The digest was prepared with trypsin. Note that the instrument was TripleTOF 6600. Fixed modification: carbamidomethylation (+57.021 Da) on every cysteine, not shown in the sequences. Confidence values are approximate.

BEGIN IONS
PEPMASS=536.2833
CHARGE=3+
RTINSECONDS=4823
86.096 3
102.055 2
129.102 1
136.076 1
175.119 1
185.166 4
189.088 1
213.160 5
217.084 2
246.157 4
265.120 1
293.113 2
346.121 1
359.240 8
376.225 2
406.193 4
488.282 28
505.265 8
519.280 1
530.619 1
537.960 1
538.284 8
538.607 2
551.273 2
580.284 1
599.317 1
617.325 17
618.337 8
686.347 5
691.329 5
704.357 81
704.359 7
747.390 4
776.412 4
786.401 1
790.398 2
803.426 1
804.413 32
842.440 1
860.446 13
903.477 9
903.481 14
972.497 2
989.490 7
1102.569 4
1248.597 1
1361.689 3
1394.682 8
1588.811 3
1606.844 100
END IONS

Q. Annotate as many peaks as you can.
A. 175.119: y1 +R; 246.157: y2 +A; 359.240: y3 +L; 488.282: y4 +E; 617.325: y5 +E; 704.357: y6 +S; 803.426: y7 +V; 860.446: y8 +G; 989.490: y9 +E; 1102.569: y10 +I; 1394.682: y12 +YE; 213.160: b2 +VL; 376.225: b3 +Y; 505.265: b4 +E; 747.390: b6 +IE; 804.413: b7 +G; 903.481: b8 +V; 1248.597: b11 +SEE; 1361.689: b12 +L; 599.317: y5-H2O; 686.347: y6-H2O; 842.440: y8-H2O; 786.401: b7-H2O; 972.497: b9-H2O; 185.166: a2; 189.088: int SE-CO; 217.084: int SE; 265.120: int YE-CO; 293.113: int YE; 346.121: int SEE; 519.280: int LYEI; 86.096: imm(L/I); 102.055: imm(E); 136.076: imm(Y)

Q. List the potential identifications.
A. VLYEIEGVSEELAR
Confidence: 99%
Not ruled out: nothing close

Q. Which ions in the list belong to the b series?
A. b2, b3, b4, b6, b7, b8, b11 and b12.

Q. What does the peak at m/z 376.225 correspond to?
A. At m/z 376.225: b3, corresponding to the first 3 residues (VLY), charge 1+.